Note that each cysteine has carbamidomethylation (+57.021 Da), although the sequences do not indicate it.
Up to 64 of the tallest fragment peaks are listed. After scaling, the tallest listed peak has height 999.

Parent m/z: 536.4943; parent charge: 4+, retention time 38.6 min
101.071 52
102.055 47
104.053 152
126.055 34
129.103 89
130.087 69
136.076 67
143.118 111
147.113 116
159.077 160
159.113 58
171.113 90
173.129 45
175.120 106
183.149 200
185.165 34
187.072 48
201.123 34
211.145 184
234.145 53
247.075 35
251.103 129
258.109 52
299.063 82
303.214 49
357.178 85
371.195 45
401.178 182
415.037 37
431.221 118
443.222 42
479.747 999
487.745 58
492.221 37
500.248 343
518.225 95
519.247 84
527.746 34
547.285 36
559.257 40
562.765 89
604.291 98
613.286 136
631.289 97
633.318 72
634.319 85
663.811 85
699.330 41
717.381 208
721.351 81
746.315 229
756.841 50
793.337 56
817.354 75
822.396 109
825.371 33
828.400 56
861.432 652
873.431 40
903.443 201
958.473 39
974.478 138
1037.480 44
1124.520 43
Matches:
  REDVMDATTSSQTSSEDRK, 99%
Calculated mass: 2141.9495 Da
Share of listed intensity explained: 34%
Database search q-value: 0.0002
Protein match: Cytochrome b-c1 complex subunit Rieske, mitochondrial (UQCRFS1, Q5ZLR5)
Residues: 91-109
Measured neutral mass: 2141.948 Da
Annotation:
101.071 Imm-Q
102.055 Imm-E
104.053 Imm-M
129.103 y1-18
130.087 y1-17
147.113 y1
303.214 y2
401.178 b3
500.248 b4
519.247 y9(2+)
547.285 y4
562.765 y10(2+)
613.286 y11(2+)
631.289 b5
634.319 y5
663.811 y12(2+)
699.330 y13(2+)
721.351 y6
746.315 b6
756.841 y14(2+)
817.354 b7
822.396 y7
1037.480 y9
1124.520 y10

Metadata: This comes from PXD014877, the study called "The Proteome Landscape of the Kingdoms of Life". Recorded for this sample: organism: Gallus gallus; fraction: high-pH fraction 7. Cleavage enzyme: trypsin. Instrument and fragmentation method: Q Exactive, HCD.